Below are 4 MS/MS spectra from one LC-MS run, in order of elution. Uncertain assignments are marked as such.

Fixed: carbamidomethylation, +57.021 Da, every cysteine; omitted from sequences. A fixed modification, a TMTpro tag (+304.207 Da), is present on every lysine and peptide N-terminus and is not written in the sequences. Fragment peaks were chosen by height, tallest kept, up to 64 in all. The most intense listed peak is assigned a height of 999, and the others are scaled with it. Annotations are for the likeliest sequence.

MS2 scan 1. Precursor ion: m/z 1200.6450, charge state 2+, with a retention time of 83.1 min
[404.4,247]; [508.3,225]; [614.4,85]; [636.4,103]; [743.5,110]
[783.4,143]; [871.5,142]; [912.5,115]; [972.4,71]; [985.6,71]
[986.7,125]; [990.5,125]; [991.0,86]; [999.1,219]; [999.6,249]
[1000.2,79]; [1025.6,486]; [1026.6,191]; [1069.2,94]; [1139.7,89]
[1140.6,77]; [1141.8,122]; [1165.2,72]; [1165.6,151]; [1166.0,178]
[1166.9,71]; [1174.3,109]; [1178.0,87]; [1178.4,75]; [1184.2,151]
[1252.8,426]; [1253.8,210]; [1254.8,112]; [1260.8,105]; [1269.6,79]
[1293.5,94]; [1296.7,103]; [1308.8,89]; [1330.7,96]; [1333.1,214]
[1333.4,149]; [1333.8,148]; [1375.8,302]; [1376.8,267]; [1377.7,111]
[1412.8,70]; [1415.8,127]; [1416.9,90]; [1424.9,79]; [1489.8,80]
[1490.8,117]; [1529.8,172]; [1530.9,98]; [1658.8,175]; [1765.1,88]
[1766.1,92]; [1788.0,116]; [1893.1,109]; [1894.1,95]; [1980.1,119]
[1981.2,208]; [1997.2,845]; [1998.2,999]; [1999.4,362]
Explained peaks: 508.3 -> y2, 636.4 -> y3, 783.4 -> y4, 1025.6 -> y6, 1415.8 -> y9, 1529.8 -> y10, 1997.2 -> y14, 999.1 -> y14(2+), 404.4 -> b1, 614.4 -> b3, 743.5 -> b4, 871.5 -> b5, 985.6 -> b6, 1260.8 -> b8, 1375.8 -> b9, 1489.8 -> b10, 1765.1 -> b12, 1893.1 -> b13, 1980.1 -> y14-NH3, 1026.6 -> y6 iso1, 1376.8 -> b9 iso1, 1416.9 -> y9 iso1, 1530.9 -> y10 iso1, 1766.1 -> b12 iso1, 1894.1 -> b13 iso1, 1998.2 -> y14 iso1
Likeliest peptide: VPLQ[Deamidated]QNFQDNQFQGK [60%]; else VPLQQ[Deamidated]NFQDNQFQGK [35%]

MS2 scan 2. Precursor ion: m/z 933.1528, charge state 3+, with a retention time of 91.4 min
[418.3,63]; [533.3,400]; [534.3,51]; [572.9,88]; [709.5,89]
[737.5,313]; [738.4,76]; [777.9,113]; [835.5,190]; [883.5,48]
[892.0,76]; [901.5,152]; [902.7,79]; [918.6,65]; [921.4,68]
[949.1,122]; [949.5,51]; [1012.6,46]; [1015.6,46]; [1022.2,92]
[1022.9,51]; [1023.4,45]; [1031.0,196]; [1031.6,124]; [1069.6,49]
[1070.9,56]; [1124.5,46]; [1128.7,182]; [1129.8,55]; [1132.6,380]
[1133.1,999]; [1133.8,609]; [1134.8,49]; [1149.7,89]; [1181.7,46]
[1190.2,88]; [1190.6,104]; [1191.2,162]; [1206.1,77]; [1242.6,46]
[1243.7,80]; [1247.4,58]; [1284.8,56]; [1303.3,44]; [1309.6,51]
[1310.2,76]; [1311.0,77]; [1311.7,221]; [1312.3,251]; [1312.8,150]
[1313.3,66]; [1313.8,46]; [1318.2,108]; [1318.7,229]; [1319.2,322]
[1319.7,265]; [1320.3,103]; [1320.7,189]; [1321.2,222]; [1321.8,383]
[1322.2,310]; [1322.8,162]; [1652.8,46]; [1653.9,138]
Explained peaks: 901.5 -> y7, 1015.6 -> y8, 1128.7 -> y9, 1243.7 -> y10, 1653.9 -> y14, 1031.0 -> y18(2+), 1133.1 -> y20(2+), 1190.6 -> y21(2+), 418.3 -> b1, 533.3 -> b2, 737.5 -> b4, 572.9 -> b8(2+), 777.9 -> b12(2+), 835.5 -> b13(2+), 892.0 -> b14(2+), 949.1 -> b15(2+), 1069.6 -> b17(2+), 1149.7 -> b18(2+), 1206.1 -> b19(2+), 1312.3 -> b21(2+), 1022.2 -> y18-H2O(2+), 1181.7 -> y21-H2O(2+), 1311.7 -> b10-NH3, 1652.8 -> b13-NH3, 1303.3 -> b21-H2O(2+), 709.5 -> a4, 534.3 -> b2 iso1, 738.4 -> b4 iso1, 902.7 -> y7 iso1, 1129.8 -> y9 iso1
Likeliest peptide: LDGFPPGRPSPEN[Deamidated]LNQICLPDR [90%]
Chemical formula: C116[13C]7H194N32[15N]2O38S; Precursor error: +6.3 ppm; Explained intensity: 49%; Protein: Extracellular matrix protein 1 (ECM1, A0A5K1UPK1); Taxon: Macaca mulatta; Residues whose order the peaks leave open: G3-F4, P5-R8, P9-E12, Q16-I17, P20-D21

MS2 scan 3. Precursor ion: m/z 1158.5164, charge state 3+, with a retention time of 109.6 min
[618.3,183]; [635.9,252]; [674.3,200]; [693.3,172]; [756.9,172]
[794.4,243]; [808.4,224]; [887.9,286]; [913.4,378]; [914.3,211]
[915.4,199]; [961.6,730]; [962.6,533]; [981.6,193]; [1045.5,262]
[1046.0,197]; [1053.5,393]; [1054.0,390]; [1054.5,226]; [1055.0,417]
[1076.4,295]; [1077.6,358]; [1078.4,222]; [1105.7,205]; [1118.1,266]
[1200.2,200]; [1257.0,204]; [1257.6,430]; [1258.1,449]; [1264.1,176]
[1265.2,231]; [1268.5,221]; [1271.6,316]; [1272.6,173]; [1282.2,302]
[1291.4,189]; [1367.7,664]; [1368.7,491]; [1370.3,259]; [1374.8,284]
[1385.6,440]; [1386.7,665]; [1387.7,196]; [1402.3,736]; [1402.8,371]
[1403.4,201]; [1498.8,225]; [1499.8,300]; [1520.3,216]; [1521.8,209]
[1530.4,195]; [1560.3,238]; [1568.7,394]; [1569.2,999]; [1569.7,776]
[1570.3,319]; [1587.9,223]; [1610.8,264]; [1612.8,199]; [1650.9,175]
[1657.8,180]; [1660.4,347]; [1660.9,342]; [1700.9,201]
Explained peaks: 913.4 -> y6, 1076.4 -> y7, 635.9 -> y9(2+), 1385.6 -> y10, 693.3 -> y10(2+), 1054.0 -> y16(2+), 1257.0 -> y20(2+), 981.6 -> y24(3+), 961.6 -> b6, 1105.7 -> b8, 1367.7 -> b10, 1587.9 -> b12, 1700.9 -> b13, 1568.7 -> b24(2+), 1569.7 -> b12-H2O, 914.3 -> y6 iso1, 962.6 -> b6 iso1, 1368.7 -> b10 iso1
Likeliest peptide: INENADGSFDYGLFQIN[Deamidated]GHYWCNDYR [60%]; else INENADGSFDYGLFQINGHYWCN[Deamidated]DYR [25%]; else other [15%]
Protein: Glycosyl hydrolases family 22 (GH22) domain-containing protein (EGK_08423, A0A8J8XDR6); Taxon: Macaca mulatta

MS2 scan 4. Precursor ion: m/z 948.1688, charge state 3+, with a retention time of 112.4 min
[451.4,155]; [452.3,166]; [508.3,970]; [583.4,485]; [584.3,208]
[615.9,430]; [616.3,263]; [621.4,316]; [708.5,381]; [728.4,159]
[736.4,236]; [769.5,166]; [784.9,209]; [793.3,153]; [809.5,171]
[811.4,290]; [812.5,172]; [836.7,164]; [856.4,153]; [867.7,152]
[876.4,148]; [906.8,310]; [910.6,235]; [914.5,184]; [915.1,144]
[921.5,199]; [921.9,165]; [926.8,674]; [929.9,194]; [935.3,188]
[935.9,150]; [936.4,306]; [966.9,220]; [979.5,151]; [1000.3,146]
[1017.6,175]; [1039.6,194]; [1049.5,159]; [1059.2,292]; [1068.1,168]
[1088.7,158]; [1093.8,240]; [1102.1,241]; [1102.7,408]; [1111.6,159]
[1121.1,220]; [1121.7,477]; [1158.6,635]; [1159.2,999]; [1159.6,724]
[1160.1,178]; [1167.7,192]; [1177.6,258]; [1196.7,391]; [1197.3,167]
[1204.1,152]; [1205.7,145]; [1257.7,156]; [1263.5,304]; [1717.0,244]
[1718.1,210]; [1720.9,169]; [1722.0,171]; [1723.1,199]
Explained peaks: 451.4 -> y1, 508.3 -> y2, 621.4 -> y3, 708.5 -> y4, 809.5 -> y5, 910.6 -> y6, 1039.6 -> y7, 1257.7 -> y9, 811.4 -> y12(2+), 867.7 -> y13(2+), 452.3 -> b1, 793.3 -> b11(2+), 966.9 -> b14(2+), 1017.6 -> b15(2+), 1068.1 -> b16(2+), 1111.6 -> b17(2+), 1717.0 -> y13-NH3, 1059.2 -> b16-H2O(2+), 1102.7 -> b17-H2O(2+), 1159.2 -> b18-H2O(2+), 1718.1 -> y13-NH3 iso1
Likeliest peptide: M[Oxidation]VN[Deamidated]GQEELHIISMETTSIGK [30%]; else other [70%]

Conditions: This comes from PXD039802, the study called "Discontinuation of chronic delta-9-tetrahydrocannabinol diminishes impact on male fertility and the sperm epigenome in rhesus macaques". Biological source: Macaca mulatta. The sample: run type: fraction series; material: seminal fluid; mixed conditions: pre-THC, moderate THC, heavy THC and post-discontinuation samples plus pooled reference. Digestion of the proteins employed trypsin. Spectrometer: Orbitrap Fusion. Low-resolution MS/MS; allow 0.5 m/z on fragment masses.